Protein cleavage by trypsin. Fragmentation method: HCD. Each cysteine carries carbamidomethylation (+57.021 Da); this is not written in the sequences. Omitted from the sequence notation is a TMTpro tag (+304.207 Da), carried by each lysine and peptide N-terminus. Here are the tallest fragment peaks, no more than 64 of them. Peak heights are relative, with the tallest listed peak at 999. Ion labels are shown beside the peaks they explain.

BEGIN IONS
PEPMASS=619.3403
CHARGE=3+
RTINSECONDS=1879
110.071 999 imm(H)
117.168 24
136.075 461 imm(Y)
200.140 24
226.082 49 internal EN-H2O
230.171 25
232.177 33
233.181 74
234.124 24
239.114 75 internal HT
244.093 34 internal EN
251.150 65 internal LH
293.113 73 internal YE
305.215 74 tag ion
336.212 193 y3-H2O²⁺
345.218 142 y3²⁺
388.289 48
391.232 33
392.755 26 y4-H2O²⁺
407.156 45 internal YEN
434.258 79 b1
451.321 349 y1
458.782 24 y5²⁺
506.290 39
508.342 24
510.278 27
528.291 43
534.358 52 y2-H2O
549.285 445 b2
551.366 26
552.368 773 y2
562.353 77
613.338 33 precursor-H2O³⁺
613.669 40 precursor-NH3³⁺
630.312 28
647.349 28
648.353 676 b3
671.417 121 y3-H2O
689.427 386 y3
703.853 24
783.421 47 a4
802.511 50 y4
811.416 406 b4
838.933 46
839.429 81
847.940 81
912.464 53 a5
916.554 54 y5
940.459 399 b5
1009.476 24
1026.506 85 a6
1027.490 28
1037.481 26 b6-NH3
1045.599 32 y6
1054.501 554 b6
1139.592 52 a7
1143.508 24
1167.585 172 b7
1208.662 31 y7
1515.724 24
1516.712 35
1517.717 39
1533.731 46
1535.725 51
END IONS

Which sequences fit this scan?
EDVYENLHTK
Est. probability: 99%
Other candidates: -

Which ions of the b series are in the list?
b1, b2, b3, b4, b5, b6 and b7.

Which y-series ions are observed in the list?
y1, y2, y3, y4, y5, y6 and y7.